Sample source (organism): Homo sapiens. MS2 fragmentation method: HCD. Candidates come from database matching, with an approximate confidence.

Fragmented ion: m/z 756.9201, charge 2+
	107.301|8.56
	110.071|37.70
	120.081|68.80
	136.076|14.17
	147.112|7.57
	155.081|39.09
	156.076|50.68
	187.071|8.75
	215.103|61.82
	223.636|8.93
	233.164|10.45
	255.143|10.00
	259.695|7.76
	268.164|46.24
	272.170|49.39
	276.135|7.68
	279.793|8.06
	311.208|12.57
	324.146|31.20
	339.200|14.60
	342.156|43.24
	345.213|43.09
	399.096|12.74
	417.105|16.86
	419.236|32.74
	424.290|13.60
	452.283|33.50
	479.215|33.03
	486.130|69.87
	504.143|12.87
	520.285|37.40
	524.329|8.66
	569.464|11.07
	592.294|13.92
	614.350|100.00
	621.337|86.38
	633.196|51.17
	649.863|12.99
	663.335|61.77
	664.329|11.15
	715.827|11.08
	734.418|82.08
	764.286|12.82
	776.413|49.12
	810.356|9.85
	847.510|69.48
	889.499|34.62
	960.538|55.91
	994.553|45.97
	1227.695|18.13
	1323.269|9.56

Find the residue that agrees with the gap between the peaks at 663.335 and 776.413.
The residue mass of leucine or isoleucine (L/I) is 113.084, which matches the gap of 113.078.

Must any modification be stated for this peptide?
Nope.

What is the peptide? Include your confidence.
VDAPGLALLALHWH 99%

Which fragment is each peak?
156.076: y1; 342.156: y2; 479.215: y3; 592.294: y4; 663.335: y5; 776.413: y6; 889.499: y7; 960.538: y8; 1227.695: y11; 614.350: y11²⁺; 649.863: y12²⁺; 215.103: b2; 324.146: y2-H2O; 268.164: int PGL; 339.200: int APGL; 452.283: int PGLAL; 110.071: imm H

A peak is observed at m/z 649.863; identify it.
m/z 649.863: y12²⁺, the last 12 residues (APGLALLALHWH), charge 2+.

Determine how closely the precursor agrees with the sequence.
The expected m/z is 756.9197, making the error +0.5 ppm.

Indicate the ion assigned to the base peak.
The signal at m/z 614.350 corresponds to y11²⁺, namely the last 11 residues (PGLALLALHWH), charge 2+.